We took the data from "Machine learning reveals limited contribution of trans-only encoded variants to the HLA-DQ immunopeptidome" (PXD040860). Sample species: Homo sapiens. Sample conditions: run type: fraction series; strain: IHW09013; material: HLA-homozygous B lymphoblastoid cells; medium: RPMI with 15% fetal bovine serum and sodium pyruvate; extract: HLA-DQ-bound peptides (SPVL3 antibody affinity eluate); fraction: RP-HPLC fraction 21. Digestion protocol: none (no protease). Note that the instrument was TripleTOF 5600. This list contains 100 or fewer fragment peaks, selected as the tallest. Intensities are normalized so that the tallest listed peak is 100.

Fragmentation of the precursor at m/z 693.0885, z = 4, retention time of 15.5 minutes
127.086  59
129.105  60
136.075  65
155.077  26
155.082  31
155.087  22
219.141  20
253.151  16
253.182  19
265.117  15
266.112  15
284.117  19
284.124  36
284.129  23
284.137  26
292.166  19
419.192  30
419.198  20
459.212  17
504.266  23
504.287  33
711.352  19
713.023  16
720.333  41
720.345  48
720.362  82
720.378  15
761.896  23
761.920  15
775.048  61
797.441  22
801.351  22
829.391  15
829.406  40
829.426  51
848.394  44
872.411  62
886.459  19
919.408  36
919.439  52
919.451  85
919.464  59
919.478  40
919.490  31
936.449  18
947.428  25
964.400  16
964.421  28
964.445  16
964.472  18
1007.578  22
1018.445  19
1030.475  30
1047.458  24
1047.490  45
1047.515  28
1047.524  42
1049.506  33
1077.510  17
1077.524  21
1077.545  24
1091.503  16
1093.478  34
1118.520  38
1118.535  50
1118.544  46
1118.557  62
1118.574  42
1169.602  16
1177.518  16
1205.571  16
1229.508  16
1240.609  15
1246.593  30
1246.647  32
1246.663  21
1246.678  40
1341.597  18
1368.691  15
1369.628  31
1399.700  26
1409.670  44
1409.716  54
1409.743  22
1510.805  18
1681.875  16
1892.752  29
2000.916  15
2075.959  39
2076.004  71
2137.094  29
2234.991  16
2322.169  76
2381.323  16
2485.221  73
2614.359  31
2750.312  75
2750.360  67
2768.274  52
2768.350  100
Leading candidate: GPEYWDRNTQIYKAQAQTDRESL
How sure: almost certain
Modified residues: none; Chemical formula: C120H181N35O41; Calculated monoisotopic mass: 2768.3154 Da; Precursor mass error: +3.4 ppm; Bonds covered: 15 of 22; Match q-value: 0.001; Species: Homo sapiens; Measured neutral mass: 2768.325 Da; Order not fixed by the main ion series: G1-P2, D6-N8, T9-Q10, T18-D19, R20-E21, S22-L23
Annotation: {"919.451": "y8", "136.075": "imm. Y", "872.411": "y21^3+", "775.048": "y19^3+", "127.086": "a2", "1409.716": "y12", "720.345": "y6", "1118.544": "y10", "848.394": "y7", "829.406": "y20^3+", "284.124": "b3", "504.287": "y4", "1246.647": "y11", "155.082": "b2", "1030.475": "y9-17", "2137.094": "y18", "1047.515": "y9", "761.896": "y13^2+", "219.141": "y2", "1018.445": "b8", "713.023": "y18^3+", "1229.508": "b10-18", "266.112": "b3-18"}